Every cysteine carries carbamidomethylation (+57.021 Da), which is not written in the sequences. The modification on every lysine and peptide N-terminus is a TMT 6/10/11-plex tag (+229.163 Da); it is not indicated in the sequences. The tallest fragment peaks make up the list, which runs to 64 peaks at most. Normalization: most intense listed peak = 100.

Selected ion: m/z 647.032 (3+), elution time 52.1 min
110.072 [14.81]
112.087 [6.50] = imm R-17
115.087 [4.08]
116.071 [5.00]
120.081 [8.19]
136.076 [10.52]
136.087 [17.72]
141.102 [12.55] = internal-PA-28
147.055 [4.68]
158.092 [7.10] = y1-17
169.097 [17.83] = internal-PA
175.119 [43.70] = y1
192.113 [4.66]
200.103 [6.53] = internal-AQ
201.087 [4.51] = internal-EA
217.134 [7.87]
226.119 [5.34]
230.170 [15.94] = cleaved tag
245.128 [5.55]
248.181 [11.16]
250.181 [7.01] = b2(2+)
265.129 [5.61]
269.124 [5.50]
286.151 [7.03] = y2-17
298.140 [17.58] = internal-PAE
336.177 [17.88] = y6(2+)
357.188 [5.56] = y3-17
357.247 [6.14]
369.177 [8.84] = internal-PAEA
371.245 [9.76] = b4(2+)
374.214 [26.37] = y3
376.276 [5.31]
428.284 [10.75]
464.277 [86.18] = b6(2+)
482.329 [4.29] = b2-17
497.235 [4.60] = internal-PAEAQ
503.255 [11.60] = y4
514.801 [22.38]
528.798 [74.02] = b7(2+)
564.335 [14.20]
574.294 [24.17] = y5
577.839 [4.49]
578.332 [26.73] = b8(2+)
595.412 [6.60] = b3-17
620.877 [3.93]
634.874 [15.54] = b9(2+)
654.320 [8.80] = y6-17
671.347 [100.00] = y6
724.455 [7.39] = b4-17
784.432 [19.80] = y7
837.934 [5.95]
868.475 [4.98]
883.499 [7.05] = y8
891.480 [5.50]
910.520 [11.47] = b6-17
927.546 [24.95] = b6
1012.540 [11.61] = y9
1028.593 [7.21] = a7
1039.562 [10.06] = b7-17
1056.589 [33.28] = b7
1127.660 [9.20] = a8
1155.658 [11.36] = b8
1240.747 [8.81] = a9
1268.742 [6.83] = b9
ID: LRLEADEVLPAEAQR
Match confidence: 99%
Modifications: only the fixed ones | Molecular formula: C81[13C]4H144N23[15N]O27 | Explained intensity: 79% | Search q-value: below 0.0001 | Organism: Synechococcus elongatus | Precursor neutral mass: 1938.074 Da | Order not fixed by the main ion series: L1-R2, L3-E4, A5-D6, A13-Q14

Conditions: Species of origin: Synechococcus elongatus PCC 7942 = FACHB-805. Proteomic analysis of a Synechococcus elongatus PCC 7942 strain engineered for inducible sucrose secretion, to see how sucrose export changes the proteome. Samples were TMT-labelled and pooled, so the single run holds several conditions mixed together. Experimental condition: strain: PCC 7942. Peptides were produced with trypsin as the protease. Mass spectrometer: Q Exactive HF.